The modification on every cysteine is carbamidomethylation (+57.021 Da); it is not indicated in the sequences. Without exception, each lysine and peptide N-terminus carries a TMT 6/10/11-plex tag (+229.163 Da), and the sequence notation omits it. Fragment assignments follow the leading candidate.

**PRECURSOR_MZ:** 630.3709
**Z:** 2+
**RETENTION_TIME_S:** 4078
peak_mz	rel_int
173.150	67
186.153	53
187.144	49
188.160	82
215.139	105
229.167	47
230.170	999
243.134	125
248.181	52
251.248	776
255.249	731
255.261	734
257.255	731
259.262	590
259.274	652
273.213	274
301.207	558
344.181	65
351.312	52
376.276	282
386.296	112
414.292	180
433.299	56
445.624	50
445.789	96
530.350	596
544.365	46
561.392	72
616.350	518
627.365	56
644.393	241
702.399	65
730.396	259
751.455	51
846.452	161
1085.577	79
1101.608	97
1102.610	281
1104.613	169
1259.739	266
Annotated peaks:
230.170,tag ion
273.213,a1
301.207,b1
376.276,y1
386.296,a2
414.292,b2
433.299,y2
530.350,y3
616.350,b4
627.365,y4-NH3
644.393,y4
702.399,a5
730.396,b5
846.452,y6
1259.739,parent
Candidates:
#1 AISDNPGK, probability 0.99
Modified residues: only the fixed ones | Elemental formula: C49[13C]8H96N12[15N]2O17 | Calculated mass: 1258.7287 Da | Intensity explained: 44% | Cleavages seen: 6 of 7 | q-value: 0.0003 | Precursor neutral mass: 1258.727 Da

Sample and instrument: In terms of species, the sample is from Mytilus galloprovincialis. Conditions of this sample: material: oocytes; multiplexed conditions: seawater control, DMSO 1.5 M, ethylene glycol 1.5 M, each cryoprotectant with flash freezing or monitored slow freezing; fraction: 4. Protease: trypsin. Recorded on LTQ Orbitrap Elite.